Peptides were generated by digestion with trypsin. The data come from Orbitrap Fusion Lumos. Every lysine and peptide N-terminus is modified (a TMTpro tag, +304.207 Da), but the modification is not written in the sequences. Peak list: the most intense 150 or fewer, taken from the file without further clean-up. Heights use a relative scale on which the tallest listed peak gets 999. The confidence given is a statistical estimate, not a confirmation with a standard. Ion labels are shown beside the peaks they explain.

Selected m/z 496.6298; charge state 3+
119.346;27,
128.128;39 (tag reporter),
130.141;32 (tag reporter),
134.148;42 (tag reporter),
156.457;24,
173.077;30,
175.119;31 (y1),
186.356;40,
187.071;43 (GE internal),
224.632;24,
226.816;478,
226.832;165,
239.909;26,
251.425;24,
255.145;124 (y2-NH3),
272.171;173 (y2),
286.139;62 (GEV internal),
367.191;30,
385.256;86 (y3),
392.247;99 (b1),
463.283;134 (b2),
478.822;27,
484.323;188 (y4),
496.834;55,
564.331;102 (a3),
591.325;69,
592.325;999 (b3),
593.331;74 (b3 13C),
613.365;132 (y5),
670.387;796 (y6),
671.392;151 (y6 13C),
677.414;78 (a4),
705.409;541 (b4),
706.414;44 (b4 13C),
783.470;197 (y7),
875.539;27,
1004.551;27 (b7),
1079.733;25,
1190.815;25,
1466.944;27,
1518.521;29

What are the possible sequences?
  SAEIIGEVLPR: 99%

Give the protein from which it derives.
Selenide, water dikinase (selD, Q6MK42), residues 331 to 341.

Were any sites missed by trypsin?
No.

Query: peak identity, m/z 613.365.
You are looking at y5 at m/z 613.365, which corresponds to the last 5 residues (EVLPR), charge 1+.